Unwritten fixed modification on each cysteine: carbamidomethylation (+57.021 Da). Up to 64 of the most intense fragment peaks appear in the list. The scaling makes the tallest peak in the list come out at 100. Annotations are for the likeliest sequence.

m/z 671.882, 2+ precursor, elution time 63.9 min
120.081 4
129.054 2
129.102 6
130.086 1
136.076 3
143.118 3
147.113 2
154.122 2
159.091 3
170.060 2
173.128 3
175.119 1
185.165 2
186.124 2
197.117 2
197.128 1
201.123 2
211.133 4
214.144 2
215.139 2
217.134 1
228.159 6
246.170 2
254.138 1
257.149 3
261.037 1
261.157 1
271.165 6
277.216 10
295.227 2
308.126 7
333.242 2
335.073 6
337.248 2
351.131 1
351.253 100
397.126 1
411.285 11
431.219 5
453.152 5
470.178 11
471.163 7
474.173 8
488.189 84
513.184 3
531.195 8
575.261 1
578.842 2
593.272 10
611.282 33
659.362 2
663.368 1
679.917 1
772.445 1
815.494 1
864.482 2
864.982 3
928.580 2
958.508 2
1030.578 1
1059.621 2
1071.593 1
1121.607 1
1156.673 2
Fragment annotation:
y1-H2O 129.102
y1-NH3 130.086
y1 147.113
imm(W) 159.091
y2 261.157
y10(2+) 578.842
parent-NH3(2+) 663.368
y7 815.494
y8 928.580
y9 1059.621
y10 1156.673
Likeliest peptide: WPMLIQTLVNK
Certainty: 0.90
Modified residues: none
Monoisotopic mass: 1341.7479 Da
Backbone bonds with an ion: 6 of 10
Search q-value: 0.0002
Species: Drosophila melanogaster
Apparently also in the isolation window: ADVPFGQVKLGEIGAWLGR [z=3] - y1 175.119, y6 659.362, y7 772.445, y9 958.508, y10 1071.593

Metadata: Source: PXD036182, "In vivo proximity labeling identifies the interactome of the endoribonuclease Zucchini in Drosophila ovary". Origin (species): Drosophila melanogaster. Cleavage enzyme: trypsin. The spectra come from Orbitrap Eclipse, and fragmentation was by HCD.